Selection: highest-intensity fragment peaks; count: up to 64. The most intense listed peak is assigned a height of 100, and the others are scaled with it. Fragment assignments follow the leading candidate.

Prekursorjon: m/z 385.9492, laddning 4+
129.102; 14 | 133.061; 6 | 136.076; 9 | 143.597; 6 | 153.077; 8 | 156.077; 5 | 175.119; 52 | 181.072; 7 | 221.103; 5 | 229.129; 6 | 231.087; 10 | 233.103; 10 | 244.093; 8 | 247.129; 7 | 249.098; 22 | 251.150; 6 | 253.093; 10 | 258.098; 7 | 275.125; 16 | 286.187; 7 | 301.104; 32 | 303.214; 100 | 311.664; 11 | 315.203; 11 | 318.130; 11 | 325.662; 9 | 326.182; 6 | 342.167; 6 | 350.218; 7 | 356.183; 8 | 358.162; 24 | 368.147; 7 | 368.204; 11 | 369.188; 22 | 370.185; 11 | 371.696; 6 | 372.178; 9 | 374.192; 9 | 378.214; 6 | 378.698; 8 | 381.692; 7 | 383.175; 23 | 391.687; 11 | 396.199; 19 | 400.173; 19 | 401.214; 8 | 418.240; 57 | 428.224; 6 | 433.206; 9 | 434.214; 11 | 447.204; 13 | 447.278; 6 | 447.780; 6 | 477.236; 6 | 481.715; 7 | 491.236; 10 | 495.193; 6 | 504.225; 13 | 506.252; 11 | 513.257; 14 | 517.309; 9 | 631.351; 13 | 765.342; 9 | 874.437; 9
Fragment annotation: 175.119 -> y1 +R | 303.214 -> y2 +K | 418.240 -> y3 +D | 517.309 -> y4 +V | 631.351 -> y5 +N | 874.437 -> y7 +DQ | 506.252 -> y8(2+) +H | 181.072 -> b1 +[Carbamyl]-H | 318.130 -> b2 +H | 391.687 -> b6(2+) | 286.187 -> y2-17 | 143.597 -> y2-17(2+) | 401.214 -> y3-17 | 371.696 -> y6-17(2+) | 447.204 -> b7-17(2+) | 504.225 -> b8-17(2+) | 153.077 -> a1 | 381.692 -> precursor-17(4+) | 244.093 -> DQ internal | 251.150 -> LH internal | 253.093 -> HD internal | 350.218 -> HVL internal | 495.193 -> HDQN internal
Possible sequences:
- [Carbamyl]-HHVLHDQNVDKR	very strong, 99%
Mass error: +1.4 ppm | Explained intensity: 46% | Bonds covered: 10 of 11 | Protein match: 2-oxoglutarate dehydrogenase complex component E1 (OGDH, Q02218) | Neutral mass: 1539.768 Da | Residues the ladder does not order: V3-L4

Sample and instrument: The material is from Homo sapiens. Digestion protease: trypsin. Fragmentation: HCD.